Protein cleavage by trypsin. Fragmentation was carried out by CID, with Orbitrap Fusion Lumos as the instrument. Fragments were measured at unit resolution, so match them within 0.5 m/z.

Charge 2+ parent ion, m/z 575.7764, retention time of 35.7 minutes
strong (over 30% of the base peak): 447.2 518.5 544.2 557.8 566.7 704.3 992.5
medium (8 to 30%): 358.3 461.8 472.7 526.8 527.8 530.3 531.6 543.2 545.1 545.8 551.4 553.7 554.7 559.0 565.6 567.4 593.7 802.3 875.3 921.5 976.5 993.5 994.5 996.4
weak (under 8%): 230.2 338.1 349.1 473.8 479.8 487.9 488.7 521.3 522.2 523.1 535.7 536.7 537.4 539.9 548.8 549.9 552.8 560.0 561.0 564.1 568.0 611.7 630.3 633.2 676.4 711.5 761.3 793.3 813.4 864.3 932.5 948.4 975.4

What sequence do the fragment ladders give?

Precursor m/z 575.7764, charge 2+, neutral mass 1149.538 Da.

From a start of water plus a proton (19.018), the y ions read from the C-terminal end:
y ion 447.2: +428.2 = perhaps A + K(+229.16) (order unknown)
y ion 633.2: +186.0 = perhaps W, or A + D, or E + G, or S + V (order unknown)
y ion 793.3: +160.1 = C(+57.02)
y ion 864.3: +71.0 = A
From the final y ion to the whole peptide (MH+): 286.2 = G with the terminal +229.16

Starting from a proton (1.007), the b series reads from the N-terminus:
b ion 358.3: +357.3 = perhaps Q, or A + G, after taking off the terminal +229.16 (order unknown)
b ion 518.5: +160.2 = C(+57.02)
b ion 704.3: +185.8 = perhaps W, or A + D, or E + G, or S + V (order unknown)
b ion 761.3: +57.0 = G
b ion 875.3: +114.0 = N
b ion 976.5: +101.2 = T
Taking water and the last b ion from MH+ leaves 156.0 = R

Combined: [TMT6plex]-GAC[Carbamidomethyl](185.8 Da)GNTR. These steps give only the mass of each gap.

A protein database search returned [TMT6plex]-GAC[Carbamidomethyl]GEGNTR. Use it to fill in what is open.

GE weighs 186.064, for the gap of 185.8.
Peptide mass: 1149.540 Da (calculated).

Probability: 0.99
Peak identities: b2 358.3; y4 447.2; b3 518.5; p-H2O++ 566.7; y6 633.2; b5 704.3; b6 761.3; y7 793.3; y8 864.3; b7 875.3; a8 948.4; b8 976.5